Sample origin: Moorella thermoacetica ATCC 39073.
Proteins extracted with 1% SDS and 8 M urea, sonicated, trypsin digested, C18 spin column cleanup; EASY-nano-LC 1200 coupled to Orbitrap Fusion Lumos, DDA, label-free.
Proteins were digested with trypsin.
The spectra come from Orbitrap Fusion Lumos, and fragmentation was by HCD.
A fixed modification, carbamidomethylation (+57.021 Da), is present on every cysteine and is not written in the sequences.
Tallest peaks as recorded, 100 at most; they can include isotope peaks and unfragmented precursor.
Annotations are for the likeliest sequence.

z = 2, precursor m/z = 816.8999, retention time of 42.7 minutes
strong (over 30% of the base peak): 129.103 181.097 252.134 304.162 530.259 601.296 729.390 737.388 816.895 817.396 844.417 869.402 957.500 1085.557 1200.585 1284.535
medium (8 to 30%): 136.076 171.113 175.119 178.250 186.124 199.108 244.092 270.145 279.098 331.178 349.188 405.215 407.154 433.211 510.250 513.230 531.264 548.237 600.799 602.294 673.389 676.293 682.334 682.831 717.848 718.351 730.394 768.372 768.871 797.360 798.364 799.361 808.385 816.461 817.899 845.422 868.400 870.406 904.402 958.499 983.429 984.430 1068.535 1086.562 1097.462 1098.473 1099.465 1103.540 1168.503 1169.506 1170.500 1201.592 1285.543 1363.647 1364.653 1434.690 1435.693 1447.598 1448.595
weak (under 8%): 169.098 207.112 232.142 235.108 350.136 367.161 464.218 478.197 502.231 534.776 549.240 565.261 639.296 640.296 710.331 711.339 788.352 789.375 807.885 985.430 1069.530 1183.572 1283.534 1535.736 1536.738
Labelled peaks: y(1) = 175.119; y(2) = 304.162; y(4) = 530.259; y(5) = 601.296; y(6) = 729.390; y(7) = 844.417; y(8) = 957.500; y(9) = 1085.557; y(11) = 1363.647; y(11)++ = 682.334; y(12) = 1434.690; y(12)++ = 717.848; y(13) = 1535.736; y(13)++ = 768.372; b(2) = 199.108; b(3) = 270.145; b(4) = 433.211; b(5) = 548.237; b(6) = 676.293; b(7) = 789.375; b(8) = 904.402; b(10) = 1103.540; b(11) = 1200.585; b(11)++ = 600.799; y(4)-NH3 = 513.230; y(9)-NH3 = 1068.535; y(9)-NH3++ = 534.776; b(2)-H2O = 181.097; b(3)-H2O = 252.134; b(11)-NH3 = 1183.572; a(2) = 171.113; a(4) = 405.215; p-H2O++ = 807.885; p-NH3++ = 808.385; p++ = 816.895; int(AP) = 169.098; int(AY-CO) = 207.112; int(AY) = 235.108; int(DQ) = 244.092; int(YD) = 279.098; int(AYD) = 350.136; int(YDQ) = 407.154; int(AYDQ) = 478.197; Y immonium = 136.076; y(4) M+1 = 531.264; b(5) M+1 = 549.240; y(5) M+1 = 602.294; y(11)++ M+1 = 682.831; y(12)++ M+1 = 718.351; y(6) M+1 = 730.394; y(13)++ M+1 = 768.871; p++ M+1 = 817.396; p++ M+2 = 817.899; y(7) M+1 = 845.422; y(8) M+1 = 958.499; y(9)-NH3 M+1 = 1069.530; y(9) M+1 = 1086.562; b(11) M+1 = 1201.592; y(11) M+1 = 1364.653; y(12) M+1 = 1435.693; y(13) M+1 = 1536.738
Putative IDs:
1) PTAYDQIDKAPEER, confident, 99%
PTMs: none | Formula: C70H109N19O26 | Precursor mass error: +3.8 ppm | Neutral mass: 1631.785 Da